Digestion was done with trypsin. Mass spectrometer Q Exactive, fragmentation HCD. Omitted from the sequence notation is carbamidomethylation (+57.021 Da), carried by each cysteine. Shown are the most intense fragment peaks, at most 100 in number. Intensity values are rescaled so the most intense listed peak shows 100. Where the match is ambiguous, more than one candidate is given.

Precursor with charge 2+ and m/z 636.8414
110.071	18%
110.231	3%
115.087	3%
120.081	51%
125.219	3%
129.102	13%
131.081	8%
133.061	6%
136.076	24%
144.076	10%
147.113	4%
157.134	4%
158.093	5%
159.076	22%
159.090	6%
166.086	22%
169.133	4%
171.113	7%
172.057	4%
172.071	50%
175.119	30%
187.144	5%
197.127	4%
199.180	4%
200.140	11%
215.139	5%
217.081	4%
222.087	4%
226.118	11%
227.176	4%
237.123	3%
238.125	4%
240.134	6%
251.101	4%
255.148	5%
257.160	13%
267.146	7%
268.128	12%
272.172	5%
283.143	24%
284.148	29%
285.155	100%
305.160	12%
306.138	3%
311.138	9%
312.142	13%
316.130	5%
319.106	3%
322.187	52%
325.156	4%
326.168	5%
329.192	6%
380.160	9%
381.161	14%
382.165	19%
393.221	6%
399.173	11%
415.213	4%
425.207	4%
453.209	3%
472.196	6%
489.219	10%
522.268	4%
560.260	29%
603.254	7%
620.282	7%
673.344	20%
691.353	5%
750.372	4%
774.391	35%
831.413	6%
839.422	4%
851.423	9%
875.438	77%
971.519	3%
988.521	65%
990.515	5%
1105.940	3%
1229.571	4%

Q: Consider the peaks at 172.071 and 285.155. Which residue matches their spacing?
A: The step is 113.084; leucine or isoleucine (L/I) has residue mass 113.084 and matches it.

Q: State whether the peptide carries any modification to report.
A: None to report.

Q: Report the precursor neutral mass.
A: Using (m/z − 1.00728) × 2, the mass is 1271.668 Da.

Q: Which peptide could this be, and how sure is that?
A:
1. NGLLTTIACGPR | 0.99

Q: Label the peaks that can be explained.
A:
175.119 y1 +R
272.172 y2 +P
329.192 y3 +G
489.219 y4 +C
560.260 y5 +A
673.344 y6 +I
774.391 y7 +T
875.438 y8 +T
988.521 y9 +L
172.071 b2 +NG
285.155 b3 +L
158.093 y1-NH3
255.148 y2-NH3
472.196 y4-NH3
267.146 b3-H2O
268.128 b3-NH3
144.076 a2
257.160 a3
171.113 internal GL
187.144 internal LT-CO
197.127 internal LT-H2O
199.180 internal LL-CO
215.139 internal LT
227.176 internal LL

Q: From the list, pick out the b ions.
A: b2 and b3.